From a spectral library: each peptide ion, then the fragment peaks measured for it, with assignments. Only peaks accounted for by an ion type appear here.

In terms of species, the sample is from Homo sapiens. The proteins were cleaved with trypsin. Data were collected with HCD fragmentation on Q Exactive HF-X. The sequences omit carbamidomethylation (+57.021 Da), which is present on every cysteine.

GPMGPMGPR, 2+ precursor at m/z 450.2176
104.054: 14 imm. M / 127.088: 70 a2 / 155.082: 82 b2 / 175.120: 19 y1 / 255.146: 7 y2-NH3
268.113: 11 b3-H2O / 272.172: 6 y2 / 279.148: 8 y5++ / 329.193: 14 y3 / 343.146: 11 b4
421.705: 10 y8++ / 557.291: 48 y5 / 614.312: 100 y6 / 745.354: 49 y7
ID confidence: almost certain

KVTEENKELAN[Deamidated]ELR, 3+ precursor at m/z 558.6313
175.121: 29 y1 / 288.203: 52 y2 / 417.247: 61 y3 / 458.255: 21 b4 / 479.753: 23 b8++
532.274: 86 y4 / 603.310: 100 y5 / 715.351: 38 y12-NH3++ / 716.393: 86 y6 / 723.858: 92 y12++
845.426: 34 y7
ID confidence: almost certain

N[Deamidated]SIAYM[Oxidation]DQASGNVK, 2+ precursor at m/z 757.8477
129.104: 30 y1-H2O / 136.077: 26 imm. Y / 147.114: 41 y1 / 203.068: 34 b2 / 246.183: 27 y2
298.141: 100 b3-H2O / 316.154: 49 b3 / 359.197: 21 a4 / 369.181: 44 b4-H2O / 387.193: 29 b4
401.190: 16 y8-NH3++ / 417.250: 31 y4 / 504.281: 57 y5 / 575.324: 44 y6 / 703.382: 33 y7
818.403: 73 y8 / 901.449: 40 y9-CH4SO / 965.443: 57 y9 / 1128.510: 70 y10 / 1135.548: 40 y11-CH4SO
1199.540: 68 y11
ID confidence: almost certain